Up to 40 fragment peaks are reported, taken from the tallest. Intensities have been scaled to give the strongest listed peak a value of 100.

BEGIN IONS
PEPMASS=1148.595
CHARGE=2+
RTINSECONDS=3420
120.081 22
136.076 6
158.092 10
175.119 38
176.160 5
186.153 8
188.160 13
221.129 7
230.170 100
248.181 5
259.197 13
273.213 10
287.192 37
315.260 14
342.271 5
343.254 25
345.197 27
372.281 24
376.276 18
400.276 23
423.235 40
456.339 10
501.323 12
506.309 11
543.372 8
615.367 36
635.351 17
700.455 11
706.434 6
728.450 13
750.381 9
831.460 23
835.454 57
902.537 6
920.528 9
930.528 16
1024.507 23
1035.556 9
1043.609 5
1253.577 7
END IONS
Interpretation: [TMT6plex]-GITNLCVIGGDGSLTGADTFR
Confidence: 99%
Modified residues: a TMT 6/10/11-plex tag on the N-terminus | Intensity explained: 62% | Bonds covered: 11 of 20 | Protein match: ATP-dependent 6-phosphofructokinase, muscle type (Pfkm, P47857) | Location: 109-129 | Protein's organism: Mus musculus | Order not shown by the fragments: G9-D11, G12-D18, T19-F20
Marked peaks:
- 120.081: Imm-F
- 158.092: y1-NH3
- 175.119: y1
- 230.170: intact tag
- 259.197: a1
- 287.192: b1
- 372.281: a2
- 400.276: b2
- 423.235: y3
- 501.323: b3
- 615.367: b4
- 700.455: a5
- 728.450: b5
- 831.460: b6
- 902.537: a7
- 930.528: b7
- 1024.507: y10
- 1043.609: b8
- 1253.577: y13

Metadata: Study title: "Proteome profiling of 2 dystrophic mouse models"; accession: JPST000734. Source organism: Mus musculus. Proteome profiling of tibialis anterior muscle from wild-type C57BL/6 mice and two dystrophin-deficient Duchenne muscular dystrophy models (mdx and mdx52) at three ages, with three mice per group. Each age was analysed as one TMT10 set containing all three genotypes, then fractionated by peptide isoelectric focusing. Recorded for this sample: strain: C57BL/6 background; material: tibialis anterior muscle; health: mixed: healthy and Duchenne muscular dystrophy models; time: 80 weeks of age; multiplexed genotypes: wild type, mdx, mdx52 (3 mice each); fraction: IEF fraction 22. Protease for the digest: trypsin. Instrument = Q Exactive; fragmentation = HCD.